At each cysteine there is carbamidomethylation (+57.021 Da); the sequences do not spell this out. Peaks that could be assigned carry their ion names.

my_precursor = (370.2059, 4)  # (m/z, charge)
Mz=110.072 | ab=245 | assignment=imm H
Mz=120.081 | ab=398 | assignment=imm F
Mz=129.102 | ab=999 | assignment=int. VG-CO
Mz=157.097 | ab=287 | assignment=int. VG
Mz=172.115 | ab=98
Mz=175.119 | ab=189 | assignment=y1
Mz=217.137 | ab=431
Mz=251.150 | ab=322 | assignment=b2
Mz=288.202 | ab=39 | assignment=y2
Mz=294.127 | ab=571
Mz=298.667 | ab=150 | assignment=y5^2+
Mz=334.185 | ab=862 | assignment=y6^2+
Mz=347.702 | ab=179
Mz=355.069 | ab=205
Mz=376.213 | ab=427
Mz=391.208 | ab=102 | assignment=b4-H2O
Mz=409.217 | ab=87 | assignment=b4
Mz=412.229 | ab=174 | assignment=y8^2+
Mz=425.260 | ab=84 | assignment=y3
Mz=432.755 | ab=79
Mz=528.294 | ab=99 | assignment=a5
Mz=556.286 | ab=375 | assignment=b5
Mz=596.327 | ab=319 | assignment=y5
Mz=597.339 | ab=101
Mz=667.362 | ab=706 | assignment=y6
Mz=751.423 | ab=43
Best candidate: IHSAFVGVAGNHIR (prob. 0.99)
Mass error: -0.3 ppm
Backbone bonds with an ion: 9 of 13
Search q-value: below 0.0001
Protein: Cell division protein FtsA (ftsA, Q88N72)
Protein positions: 76-89
Precursor neutral mass: 1476.794 Da

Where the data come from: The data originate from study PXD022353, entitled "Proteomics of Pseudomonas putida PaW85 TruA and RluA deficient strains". The sample was obtained from Pseudomonas putida KT2440. Experimental condition: strain: PaW85 (KT2440 isogenic); material: whole cells; genotype: wild type; medium: M9 glucose + casamino acids; time: mid-log phase. The proteins had been digested by trypsin. Measurements were performed with LTQ Orbitrap XL as the instrument.